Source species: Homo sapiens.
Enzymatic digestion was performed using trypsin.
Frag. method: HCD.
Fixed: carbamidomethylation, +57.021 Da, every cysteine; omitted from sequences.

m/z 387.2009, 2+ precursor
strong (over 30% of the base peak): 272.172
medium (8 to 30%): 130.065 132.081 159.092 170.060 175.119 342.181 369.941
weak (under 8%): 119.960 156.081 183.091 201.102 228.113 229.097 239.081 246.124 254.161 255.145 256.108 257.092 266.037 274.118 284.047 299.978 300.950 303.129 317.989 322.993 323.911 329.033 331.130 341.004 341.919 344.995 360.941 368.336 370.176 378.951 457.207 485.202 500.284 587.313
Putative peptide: WSIDPR
Reliability: likely
Alternative assignments: WSLDPR [long shot]
Measured neutral mass: 772.387 Da
Annotated peaks under the best match: [(159.092, "imm(W)"), (175.119, "y1"), (246.124, "a2"), (254.161, "y2-H2O"), (255.145, "y2-NH3"), (256.108, "b2-H2O"), (272.172, "y2"), (274.118, "b2"), (370.176, "y3-NH3"), (500.284, "y4"), (587.313, "y5")]